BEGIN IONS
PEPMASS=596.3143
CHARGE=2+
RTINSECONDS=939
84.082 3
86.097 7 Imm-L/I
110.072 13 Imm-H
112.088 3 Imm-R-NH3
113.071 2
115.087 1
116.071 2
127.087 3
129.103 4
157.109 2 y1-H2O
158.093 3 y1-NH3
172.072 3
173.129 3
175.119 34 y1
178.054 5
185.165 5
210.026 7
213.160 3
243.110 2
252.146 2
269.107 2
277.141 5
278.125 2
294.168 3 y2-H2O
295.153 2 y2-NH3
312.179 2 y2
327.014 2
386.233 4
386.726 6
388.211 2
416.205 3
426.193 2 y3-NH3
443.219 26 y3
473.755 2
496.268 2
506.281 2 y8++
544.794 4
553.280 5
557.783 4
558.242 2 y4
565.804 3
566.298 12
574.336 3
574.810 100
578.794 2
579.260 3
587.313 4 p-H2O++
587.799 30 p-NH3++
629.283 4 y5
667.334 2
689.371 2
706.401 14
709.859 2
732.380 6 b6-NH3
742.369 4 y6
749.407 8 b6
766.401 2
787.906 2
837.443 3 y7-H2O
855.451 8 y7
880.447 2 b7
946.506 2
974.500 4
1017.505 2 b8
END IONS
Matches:
* [Carbamyl]-HRLLADMHR (confidence 0.80)
* none of these (confidence 0.20)

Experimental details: Biological source: Candidatus Nitrospira inopinata. Cells lysed in urea/thiourea, reduced with DTT, alkylated with iodoacetamide, trypsin digested, desalted on C18 ZipTips; nanoLC-MS on Q Exactive HF, Orbitrap MS 350-1550 m/z at 120,000 resolution. Protein cleavage by trypsin. MS2 spectra: HCD, acquired on Q Exactive HF.